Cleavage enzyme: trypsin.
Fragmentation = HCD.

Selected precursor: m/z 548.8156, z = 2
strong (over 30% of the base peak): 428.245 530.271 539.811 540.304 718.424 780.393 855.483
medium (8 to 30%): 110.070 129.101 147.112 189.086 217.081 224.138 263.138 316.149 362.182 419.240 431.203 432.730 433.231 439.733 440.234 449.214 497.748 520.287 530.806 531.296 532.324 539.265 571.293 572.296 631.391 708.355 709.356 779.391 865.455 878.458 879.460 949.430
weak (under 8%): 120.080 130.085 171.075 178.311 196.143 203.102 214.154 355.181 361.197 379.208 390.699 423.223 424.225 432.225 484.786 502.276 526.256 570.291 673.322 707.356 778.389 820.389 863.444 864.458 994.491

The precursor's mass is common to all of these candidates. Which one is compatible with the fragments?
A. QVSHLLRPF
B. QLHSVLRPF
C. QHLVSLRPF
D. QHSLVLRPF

QLHSVLRPF, choice B. How many b and y ions does each candidate match? 4 for A, 9 for B, 6 for C and 5 for D.

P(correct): 99%
Peak assignments: {"immonium H": 110.07, "immonium F": 120.08, "a2": 214.15, "b2-H2O": 224.14, "y2": 263.14, "b3-H2O": 361.20, "b3-NH3": 362.18, "b3": 379.21, "y3": 419.24, "y7²⁺": 428.25, "b4-NH3": 449.21, "y8²⁺": 484.79, "y4": 532.32, "prec-H2O²⁺": 539.81, "prec-NH3²⁺": 540.30, "y5": 631.39, "y6": 718.42, "y7": 855.48}